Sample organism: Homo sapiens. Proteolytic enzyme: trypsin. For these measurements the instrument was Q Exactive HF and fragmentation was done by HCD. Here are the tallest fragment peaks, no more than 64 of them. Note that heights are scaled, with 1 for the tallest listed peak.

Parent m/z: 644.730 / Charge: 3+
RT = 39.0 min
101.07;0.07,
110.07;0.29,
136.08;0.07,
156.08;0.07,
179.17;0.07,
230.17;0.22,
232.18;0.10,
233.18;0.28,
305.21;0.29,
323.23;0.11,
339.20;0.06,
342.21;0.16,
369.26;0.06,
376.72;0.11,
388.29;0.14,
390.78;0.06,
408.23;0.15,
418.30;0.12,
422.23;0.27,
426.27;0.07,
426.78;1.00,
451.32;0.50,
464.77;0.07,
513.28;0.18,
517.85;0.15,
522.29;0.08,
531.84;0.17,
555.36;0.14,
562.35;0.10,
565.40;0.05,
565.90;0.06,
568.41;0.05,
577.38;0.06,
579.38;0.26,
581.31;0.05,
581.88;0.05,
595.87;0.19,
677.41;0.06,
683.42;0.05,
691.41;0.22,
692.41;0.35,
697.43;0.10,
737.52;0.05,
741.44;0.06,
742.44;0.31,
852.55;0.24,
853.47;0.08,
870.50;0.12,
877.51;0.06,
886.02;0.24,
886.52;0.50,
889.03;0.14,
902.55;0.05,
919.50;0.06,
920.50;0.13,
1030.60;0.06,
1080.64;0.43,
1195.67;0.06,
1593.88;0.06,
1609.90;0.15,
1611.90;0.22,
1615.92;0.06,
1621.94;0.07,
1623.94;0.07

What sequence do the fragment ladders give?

The precursor, m/z 644.730 with charge state 3+, has neutral mass 1931.168 Da.

y ions, from the C-terminus, starting at water plus a proton (19.018):
y1 451.32: +432.30 = K(+304.21)
y2 579.38: +128.06 = Q
y3 742.44: +163.06 = Y
y4 870.50: +128.06 = Q
y6 1080.64: +210.14 = possibly L/I + P (order not shown)
y7 1195.67: +115.03 = D
Step from the final y ion to the whole peptide (MH+): 736.51 = K(+304.21) with the terminal +304.21

b ions: N-terminus first, starting mass one proton (1.007):
b1 737.52: +736.51 = K(+304.21) with the terminal +304.21
b2 852.55: +115.03 = D

Together the steps give [TMTpro]-K[TMTpro]D[gap 210.14]QYQK[TMTpro], with each open stretch written as its mass.

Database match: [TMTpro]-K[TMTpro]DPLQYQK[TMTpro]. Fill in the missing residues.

PL weighs 210.137, for the gap of 210.14.
The peptide's calculated mass is 1931.166 Da.

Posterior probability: 99%
Peak assignments:
* 451.32 = y1
* 579.38 = y2
* 742.44 = y3
* 870.50 = y4
* 1080.64 = y6
* 1195.67 = y7
* 737.52 = b1
* 369.26 = b1(2+)
* 852.55 = b2
* 426.78 = b2(2+)
* 531.84 = b4(2+)
* 595.87 = b5(2+)
* 677.41 = b6(2+)
* 741.44 = b7(2+)
* 562.35 = y2-NH3
* 853.47 = y4-NH3
* 339.20 = internal PLQ
* 101.07 = immonium Q
* 136.08 = immonium Y
* 305.21 = whole tag